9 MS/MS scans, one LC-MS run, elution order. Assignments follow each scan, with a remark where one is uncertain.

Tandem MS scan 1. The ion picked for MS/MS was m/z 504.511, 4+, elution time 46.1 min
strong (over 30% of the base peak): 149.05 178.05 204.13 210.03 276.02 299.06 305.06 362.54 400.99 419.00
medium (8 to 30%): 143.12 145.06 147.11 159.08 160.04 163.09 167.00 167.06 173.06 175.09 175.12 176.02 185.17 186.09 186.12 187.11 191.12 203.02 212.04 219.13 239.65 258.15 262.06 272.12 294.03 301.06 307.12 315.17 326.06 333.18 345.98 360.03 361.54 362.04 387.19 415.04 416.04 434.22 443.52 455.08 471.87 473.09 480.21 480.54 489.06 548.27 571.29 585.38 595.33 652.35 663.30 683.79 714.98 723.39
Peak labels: y(1) +K 147.11; y(2) +G 204.13; y(3) +E 333.18; y(4) +T 434.22; y(5) +N 548.27; y(6) +D 663.30; b(2) +GD 173.06; b(3) +V 272.12; y(2)-H2O 186.12; y(2)-NH3 187.11; y(3)-H2O 315.17; b(6)-H2O 571.29; a(2) 145.06
What it could be: {"GDVAFVK[Carbamidomethyl]HQTVLDNTEGK": "20%", "GDVAFVKH[Carbamidomethyl]QTVLDNTEGK": "20%"}
Same sequence; the site is what is uncertain.

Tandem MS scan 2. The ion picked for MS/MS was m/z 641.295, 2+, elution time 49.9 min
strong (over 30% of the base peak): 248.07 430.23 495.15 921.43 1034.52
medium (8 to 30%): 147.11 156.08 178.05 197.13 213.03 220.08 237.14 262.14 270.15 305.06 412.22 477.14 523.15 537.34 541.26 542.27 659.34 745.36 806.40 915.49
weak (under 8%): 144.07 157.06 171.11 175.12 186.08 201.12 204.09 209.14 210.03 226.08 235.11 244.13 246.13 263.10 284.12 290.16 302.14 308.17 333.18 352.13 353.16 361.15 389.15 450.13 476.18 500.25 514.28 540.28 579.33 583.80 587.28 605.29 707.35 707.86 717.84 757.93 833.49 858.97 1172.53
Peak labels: y(1) +K 147.11; y(2) +D 262.14; y(3) +A 333.18; y(4) +P 430.23; y(6) +TQ 659.34; y(7) +F 806.40; y(8) +D 921.43; y(9) +L 1034.52; b(2) +SC[Carbamidomethyl] 248.07; b(3) +L 361.15; b(4) +D 476.18; y(2)-H2O 244.13; y(4)-H2O 412.22; y(5)-H2O 540.28; y(5)-NH3 541.26; a(2) 220.08; internal DF-CO 235.11; internal DF 263.10; internal PAD 284.12; internal C[Carbamidomethyl]LD 389.15
What it could be: {"SC[Carbamidomethyl]LDFTQPADK": "99%"}
Theoretical neutral mass: 1280.5707 Da

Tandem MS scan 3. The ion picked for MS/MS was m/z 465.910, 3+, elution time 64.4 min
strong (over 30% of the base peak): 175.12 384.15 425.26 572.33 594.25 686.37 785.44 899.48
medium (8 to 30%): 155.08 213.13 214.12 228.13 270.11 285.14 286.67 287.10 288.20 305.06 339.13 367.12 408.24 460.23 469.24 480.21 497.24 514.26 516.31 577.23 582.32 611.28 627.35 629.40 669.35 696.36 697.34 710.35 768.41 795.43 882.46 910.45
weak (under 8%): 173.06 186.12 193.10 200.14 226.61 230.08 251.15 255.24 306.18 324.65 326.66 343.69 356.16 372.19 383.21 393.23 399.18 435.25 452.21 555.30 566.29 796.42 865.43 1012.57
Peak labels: y(1) +R 175.12; y(2) +L 288.20; y(3) +H 425.26; y(3)^2 213.13; y(4) +F 572.33; y(4)^2 286.67; y(5) +N 686.37; y(5)^2 343.69; y(6) +V 785.44; y(6)^2 393.23; y(7) +N 899.48; y(8) +L 1012.57; b(2) +PG 155.08; b(3) +D 270.11; b(4) +N 384.15; b(5) +L 497.24; b(6) +N 611.28; b(7) +V 710.35; y(3)-NH3 408.24; y(4)-NH3 555.30; y(5)-NH3 669.35; y(6)-NH3 768.41; y(7)-NH3 882.46; b(4)-NH3 367.12; b(5)-NH3 480.21; b(6)-NH3 594.25; a(4) 356.16; a(5) 469.24; precursor-NH3^3 460.23; internal GD 173.06; internal NV-CO 186.12; internal NL-CO 200.14; internal NV 214.12; internal NL 228.13; internal DN 230.08; internal HL 251.15; internal FH 285.14; internal GDN 287.10; internal NFH 399.18
What it could be: {"PGDNLNVNFHLR": "99%"}
Theoretical neutral mass: 1394.7055 Da

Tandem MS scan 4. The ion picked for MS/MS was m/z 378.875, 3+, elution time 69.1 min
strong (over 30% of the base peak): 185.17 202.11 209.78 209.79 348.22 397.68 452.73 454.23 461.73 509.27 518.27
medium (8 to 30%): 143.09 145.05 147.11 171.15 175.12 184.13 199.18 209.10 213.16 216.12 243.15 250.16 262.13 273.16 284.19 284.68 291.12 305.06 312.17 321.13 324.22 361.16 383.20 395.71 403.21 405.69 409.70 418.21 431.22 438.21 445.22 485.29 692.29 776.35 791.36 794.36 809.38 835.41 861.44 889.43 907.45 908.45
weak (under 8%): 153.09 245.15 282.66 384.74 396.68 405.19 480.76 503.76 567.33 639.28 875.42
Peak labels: y(1) +K 147.11; y(7) 809.38; y(7)^2 405.19; y(8)^2 +I 461.73; y(9)^2 +L 518.27; b(2) +VL 213.16; b(8) 875.42; y(6)-H2O 692.29; y(7)-H2O 791.36; y(7)-NH3^2 396.68; y(8)-H2O^2 452.73; y(9)-H2O^2 509.27; a(2) 185.17
What it could be: {"VLIVEPEGIK with a calcium ion in place of two protons (+37.947 Da) (unlocalised)": "90%"}

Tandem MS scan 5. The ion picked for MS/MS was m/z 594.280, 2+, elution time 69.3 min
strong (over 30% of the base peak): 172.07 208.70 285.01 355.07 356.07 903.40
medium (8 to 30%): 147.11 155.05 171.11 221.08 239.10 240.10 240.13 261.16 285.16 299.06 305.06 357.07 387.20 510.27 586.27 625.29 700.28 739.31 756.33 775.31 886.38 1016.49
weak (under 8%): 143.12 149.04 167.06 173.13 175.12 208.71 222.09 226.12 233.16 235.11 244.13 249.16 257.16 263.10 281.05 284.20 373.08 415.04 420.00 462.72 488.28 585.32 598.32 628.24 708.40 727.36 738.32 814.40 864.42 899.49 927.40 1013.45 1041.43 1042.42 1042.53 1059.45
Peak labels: y(1) +K 147.11; y(2) +N 261.16; y(4) +IN 488.28; y(5) +D[Cation:Na] 625.29; y(6) +M 756.33; y(7) +F 903.40; y(8) +L 1016.49; b(2) +GN 172.07; b(3) +L 285.16; b(6) +FMD[Cation:Na] 700.28; b(8) +IN 927.40; y(2)-NH3 244.13; y(6)-H2O 738.32; y(6)-NH3 739.31; y(7)-NH3 886.38; b(2)-NH3 155.05; a(3) 257.16
What it could be: {"GNLFMDINNK with a sodium ion in place of a proton (+21.982 Da) (unlocalised)": "90%"}

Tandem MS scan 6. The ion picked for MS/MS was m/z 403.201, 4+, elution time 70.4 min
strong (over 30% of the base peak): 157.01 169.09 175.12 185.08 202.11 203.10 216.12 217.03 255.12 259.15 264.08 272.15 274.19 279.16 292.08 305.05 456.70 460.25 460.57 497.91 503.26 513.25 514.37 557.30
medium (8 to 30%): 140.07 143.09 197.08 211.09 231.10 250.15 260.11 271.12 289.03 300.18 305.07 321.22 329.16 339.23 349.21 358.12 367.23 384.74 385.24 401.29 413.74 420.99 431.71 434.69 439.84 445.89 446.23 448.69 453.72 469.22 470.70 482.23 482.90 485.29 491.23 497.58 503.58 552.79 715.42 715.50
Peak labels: no ion series assigned
What it could be: unidentified

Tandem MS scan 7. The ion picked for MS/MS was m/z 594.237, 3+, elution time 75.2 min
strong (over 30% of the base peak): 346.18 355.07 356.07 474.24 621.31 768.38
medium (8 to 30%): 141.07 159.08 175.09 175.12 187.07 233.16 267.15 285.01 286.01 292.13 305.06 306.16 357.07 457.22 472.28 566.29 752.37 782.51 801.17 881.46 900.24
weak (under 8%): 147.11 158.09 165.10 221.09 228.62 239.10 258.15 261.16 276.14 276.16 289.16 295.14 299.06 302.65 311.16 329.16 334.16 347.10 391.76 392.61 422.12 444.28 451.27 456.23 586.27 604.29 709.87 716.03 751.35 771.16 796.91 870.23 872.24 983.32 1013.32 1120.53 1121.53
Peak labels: y(1) +R 175.12; y(2) +N 289.16; y(3) +G 346.18; y(4) +Q 474.24; y(5) +F 621.31; y(5)^2 311.16; y(6) +F 768.38; y(7) +L 881.46; b(2) +GE 187.07; b(3) +C[Carbamidomethyl] 347.10; b(7) 801.17; b(8) +V 900.24; b(9) +L 1013.32; y(1)-NH3 158.09; y(3)-NH3 329.16; y(4)-H2O 456.23; y(4)-NH3 457.22; y(5)-NH3 604.29; y(5)-NH3^2 302.65; y(6)-NH3 751.35; a(2) 159.08; a(8) 872.24; internal LF-CO 233.16; internal LF 261.16; internal FF-CO 267.15; internal FQ 276.14; internal FF 295.14
What it could be: {"GEC[Carbamidomethyl]QSEGVLFFQGNR, carrying an iron(III) ion in place of three protons (+52.911 Da) at an undetermined site": "90%"}

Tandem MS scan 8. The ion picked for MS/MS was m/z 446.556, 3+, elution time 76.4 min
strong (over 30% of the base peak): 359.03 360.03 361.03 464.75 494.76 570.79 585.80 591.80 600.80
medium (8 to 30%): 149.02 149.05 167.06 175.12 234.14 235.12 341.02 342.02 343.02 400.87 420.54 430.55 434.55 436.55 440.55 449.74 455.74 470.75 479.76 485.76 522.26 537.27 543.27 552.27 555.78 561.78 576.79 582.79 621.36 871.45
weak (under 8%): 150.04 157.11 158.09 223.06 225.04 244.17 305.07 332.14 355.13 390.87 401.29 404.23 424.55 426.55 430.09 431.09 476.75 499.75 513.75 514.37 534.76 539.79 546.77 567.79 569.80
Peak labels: y(1) +R 175.12; y(3) +LL 401.29; y(4) +L 514.37; y(9)^2 552.27; y(10)^2 +P 600.80; y(10)^3 400.87; b(2) +HP 235.12; y(1)-H2O 157.11; y(1)-NH3 158.09; y(9)-H2O^2 543.27; y(10)-H2O^2 591.80; precursor-H2O^3 440.55
What it could be: {"HPDYSVSLLLR, carrying a calcium ion in place of two protons (+37.947 Da) at an undetermined site": "90%"}

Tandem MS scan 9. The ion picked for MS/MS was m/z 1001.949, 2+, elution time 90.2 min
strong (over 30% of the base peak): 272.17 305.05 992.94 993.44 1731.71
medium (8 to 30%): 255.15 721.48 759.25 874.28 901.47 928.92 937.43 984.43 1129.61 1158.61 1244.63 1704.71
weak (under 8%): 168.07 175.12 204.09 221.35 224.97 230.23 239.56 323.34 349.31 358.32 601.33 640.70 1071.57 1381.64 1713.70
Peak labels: y(1) +R 175.12; y(2) +P 272.17; y(5) +ISE 601.33; y(10) 1129.61; y(11) +D 1244.63; y(12) +D[Cation:Na] 1381.64; y(16)^2 937.43; b(6) 759.25; b(7) +D 874.28; b(15) 1731.71; y(2)-NH3 255.15; y(16)-NH3^2 928.92; b(15)-H2O 1713.70; precursor-H2O^2 992.94; precursor-NH3^2 993.44
What it could be: {"EQNYSDDVLANMISEPR with a sodium ion in place of a proton (+21.982 Da); the site is not settled": "40%"}

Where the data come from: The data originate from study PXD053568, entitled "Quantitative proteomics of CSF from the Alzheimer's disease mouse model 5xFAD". Sample species: Mus musculus. Recorded for this sample: material: cerebrospinal fluid. Digest: trypsin. The spectra come from Q Exactive HF, and fragmentation was by HCD.